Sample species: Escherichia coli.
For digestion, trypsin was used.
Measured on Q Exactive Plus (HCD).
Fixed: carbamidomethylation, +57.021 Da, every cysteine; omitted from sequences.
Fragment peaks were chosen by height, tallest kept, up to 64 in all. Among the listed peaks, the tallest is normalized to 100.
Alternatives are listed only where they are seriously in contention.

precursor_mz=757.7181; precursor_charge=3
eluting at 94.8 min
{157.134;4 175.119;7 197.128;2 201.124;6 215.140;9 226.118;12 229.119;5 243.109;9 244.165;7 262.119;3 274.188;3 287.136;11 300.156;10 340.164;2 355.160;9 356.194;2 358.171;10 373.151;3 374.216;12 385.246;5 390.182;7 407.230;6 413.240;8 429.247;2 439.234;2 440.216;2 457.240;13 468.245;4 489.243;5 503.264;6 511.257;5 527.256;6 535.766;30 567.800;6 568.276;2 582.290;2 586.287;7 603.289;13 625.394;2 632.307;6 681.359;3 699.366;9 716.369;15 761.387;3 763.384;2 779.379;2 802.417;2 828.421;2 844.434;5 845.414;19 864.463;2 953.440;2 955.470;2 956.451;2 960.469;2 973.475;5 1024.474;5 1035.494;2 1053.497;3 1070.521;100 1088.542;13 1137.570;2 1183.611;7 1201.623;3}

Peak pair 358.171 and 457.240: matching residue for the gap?
Gap of 99.069 observed, consistent with residue mass 99.068 for valine (V).

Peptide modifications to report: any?
Modifications to report: none.

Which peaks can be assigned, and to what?
- y1 +R, 175.119
- y3 +AQ, 374.216
- y4 +D, 489.243
- y5 +N, 603.289
- y6 +L, 716.369
- y7 +E, 845.414
- y8 +Q, 973.475
- y9 +P, 1070.521
- y9^2, 535.766
- y10 +L, 1183.611
- b3 +TGQ, 287.136
- b4 +A, 358.171
- b5 +V, 457.240
- b6 +E, 586.287
- b7 +L, 699.366
- b9 +FN, 960.469
- b10 +Q, 1088.542
- b11 +L, 1201.623
- y8-18, 955.470
- y8-17, 956.451
- y9-17, 1053.497
- y9-17^2, 527.256
- b4-18, 340.164
- b5-18, 439.234
- b5-17, 440.216
- b6-18, 568.276
- b7-18, 681.359
- b8-18, 828.421
- a5, 429.247
- internal VE-28, 201.124
- internal PQ, 226.118
- internal VE, 229.119
- internal NQ, 243.109
- internal FN, 262.119
- internal AVE, 300.156
- internal PQE, 355.160
- internal NQL, 356.194
- internal AVEL, 413.240
- internal LPQE, 468.245
- internal LFNQ, 503.264
- internal PQELN, 582.290

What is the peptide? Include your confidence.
{"TGQAVELFNQLPQELNDAQR": 0.99}